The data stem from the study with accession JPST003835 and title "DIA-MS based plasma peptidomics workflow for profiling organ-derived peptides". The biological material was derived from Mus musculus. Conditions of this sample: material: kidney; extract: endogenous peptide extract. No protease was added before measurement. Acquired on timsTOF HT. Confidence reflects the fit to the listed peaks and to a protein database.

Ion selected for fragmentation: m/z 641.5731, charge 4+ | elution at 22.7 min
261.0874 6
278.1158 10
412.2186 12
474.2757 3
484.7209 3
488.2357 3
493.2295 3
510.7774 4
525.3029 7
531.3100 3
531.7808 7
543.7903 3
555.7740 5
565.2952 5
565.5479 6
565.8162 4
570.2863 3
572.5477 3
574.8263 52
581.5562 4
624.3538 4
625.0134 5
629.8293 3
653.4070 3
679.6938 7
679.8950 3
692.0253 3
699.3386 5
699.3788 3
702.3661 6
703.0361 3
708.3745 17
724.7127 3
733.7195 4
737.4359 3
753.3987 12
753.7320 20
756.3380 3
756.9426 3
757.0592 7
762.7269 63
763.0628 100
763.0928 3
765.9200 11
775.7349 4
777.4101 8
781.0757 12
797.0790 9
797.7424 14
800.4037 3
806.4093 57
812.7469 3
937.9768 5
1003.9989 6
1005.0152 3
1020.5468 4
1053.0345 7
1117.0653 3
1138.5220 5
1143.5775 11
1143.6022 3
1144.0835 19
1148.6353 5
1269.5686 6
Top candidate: SPQVIKETHKPLGDWRYSYMQ, confident
Modified residues: none
Share of listed intensity explained: 64%
Bond coverage: 11 of 20
Organism: Mus musculus
Observed mass: 2562.263 Da
Peak labels: y(2)-NH3 at 261.0874, y(2) at 278.1158, b(4) at 412.2186, b(9)(2+) at 510.7774, b(5) at 525.3029, b(10)-H2O(2+) at 565.8162, b(10)(2+) at 574.8263, b(16)(3+) at 625.0134, b(6) at 653.4070, b(12)(2+) at 679.8950, b(18)(3+) at 708.3745, b(19)(3+) at 762.7269, b(19)(3+)+i at 763.0628, b(14)(2+) at 765.9200, b(20)(3+) at 806.4093, b(9) at 1020.5468, b(18)-H2O(2+) at 1053.0345, y(18)-H2O(2+) at 1117.0653, b(19)(2+) at 1143.5775, b(19)(2+)+i at 1144.0835, b(10) at 1148.6353